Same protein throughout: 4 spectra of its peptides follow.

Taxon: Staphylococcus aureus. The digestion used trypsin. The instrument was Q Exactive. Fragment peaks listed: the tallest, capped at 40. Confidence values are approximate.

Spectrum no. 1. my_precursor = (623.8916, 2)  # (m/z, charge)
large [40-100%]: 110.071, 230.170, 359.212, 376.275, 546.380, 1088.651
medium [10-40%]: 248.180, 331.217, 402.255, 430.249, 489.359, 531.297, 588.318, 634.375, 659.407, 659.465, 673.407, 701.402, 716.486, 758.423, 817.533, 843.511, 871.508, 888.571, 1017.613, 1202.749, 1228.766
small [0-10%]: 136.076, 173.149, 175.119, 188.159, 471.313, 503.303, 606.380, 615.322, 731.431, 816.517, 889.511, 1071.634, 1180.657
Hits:
#1 [+229.1629]-EATGLGLK[+229.1629] - 0.99
Annotated peaks: 230.170 intact tag, 331.217 a1, 359.212 b1, 376.275 y1, 402.255 a2, 430.249 b2, 489.359 y2, 503.303 a3, 531.297 b3, 546.380 y3, 588.318 b4, 659.465 y4, 673.407 a5, 701.402 b5, 716.486 y5, 758.423 b6, 817.533 y6, 843.511 a7, 871.508 b7, 888.571 y7

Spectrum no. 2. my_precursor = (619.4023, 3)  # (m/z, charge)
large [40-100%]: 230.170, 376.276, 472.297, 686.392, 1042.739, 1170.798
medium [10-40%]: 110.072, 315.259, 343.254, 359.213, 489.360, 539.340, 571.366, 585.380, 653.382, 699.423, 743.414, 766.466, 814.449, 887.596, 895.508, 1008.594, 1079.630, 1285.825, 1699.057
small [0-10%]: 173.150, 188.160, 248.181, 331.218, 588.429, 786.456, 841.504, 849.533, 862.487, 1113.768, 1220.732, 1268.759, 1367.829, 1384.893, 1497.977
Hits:
#1 [+229.1629]-ELVDGAPK[+229.1629]VIK[+229.1629] - 0.90
Annotated peaks: 230.170 intact tag, 331.218 a1, 359.213 b1, 376.276 y1, 472.297 b2, 489.360 y2, 571.366 b3, 588.429 y3, 686.392 b4, 743.414 b5, 786.456 a6, 814.449 b6, 1042.739 y5, 1113.768 y6, 1170.798 y7, 1268.759 b8, 1285.825 y8, 1367.829 b9, 1384.893 y9, 1497.977 y10

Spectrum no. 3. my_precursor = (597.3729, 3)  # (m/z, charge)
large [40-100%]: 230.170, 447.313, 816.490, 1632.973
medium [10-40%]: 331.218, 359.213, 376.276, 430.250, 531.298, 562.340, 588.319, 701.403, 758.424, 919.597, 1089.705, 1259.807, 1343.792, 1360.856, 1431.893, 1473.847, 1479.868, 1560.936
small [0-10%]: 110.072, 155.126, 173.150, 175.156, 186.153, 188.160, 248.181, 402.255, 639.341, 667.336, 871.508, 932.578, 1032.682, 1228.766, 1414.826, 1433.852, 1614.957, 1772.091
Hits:
#1 [+229.1629]-EATGLGLK[+229.1629]DAK[+229.1629] - 0.99
Annotated peaks: 230.170 intact tag, 331.218 a1, 359.213 b1, 376.276 y1, 402.255 a2, 430.250 b2, 447.313 y2, 531.298 b3, 562.340 y3, 588.319 b4, 701.403 b5, 758.424 b6, 871.508 b7, 919.597 y4, 1032.682 y5, 1089.705 y6, 1228.766 b8, 1259.807 y8, 1343.792 b9, 1360.856 y9, 1414.826 b10, 1431.893 y10

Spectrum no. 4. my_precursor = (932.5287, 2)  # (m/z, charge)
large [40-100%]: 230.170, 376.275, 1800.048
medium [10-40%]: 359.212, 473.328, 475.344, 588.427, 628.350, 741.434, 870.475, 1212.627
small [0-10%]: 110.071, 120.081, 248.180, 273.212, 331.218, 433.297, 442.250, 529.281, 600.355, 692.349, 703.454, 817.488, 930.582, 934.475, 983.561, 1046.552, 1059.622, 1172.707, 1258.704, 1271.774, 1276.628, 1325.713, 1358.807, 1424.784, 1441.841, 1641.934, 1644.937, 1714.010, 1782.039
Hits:
#1 [+229.1629]-EM[+15.9949]SVLELNDLVK[+229.1629] - 0.99
Annotated peaks: 230.170 intact tag, 331.218 a1, 359.212 b1, 376.275 y1, 442.250 b2-64, 475.344 y2, 529.281 b3-64, 588.427 y3, 628.350 b4-64, 692.349 b4, 703.454 y4, 741.434 b5-64, 870.475 b6-64, 930.582 y6, 934.475 b6, 983.561 b7-64, 1059.622 y7, 1172.707 y8, 1212.627 b9-64, 1271.774 y9, 1276.628 b9, 1325.713 b10-64, 1358.807 y10, 1424.784 b11-64, 1441.841 y11-64

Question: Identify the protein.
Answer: Large ribosomal subunit protein bL12 (rplL, P66061).

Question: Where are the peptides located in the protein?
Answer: EMSVLELNDLVK (13-24), EATGLGLK (76-83), EATGLGLKDAK (76-86), ELVDGAPKVIK (87-97).

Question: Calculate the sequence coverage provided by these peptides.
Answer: 28% (34 of 122 residues).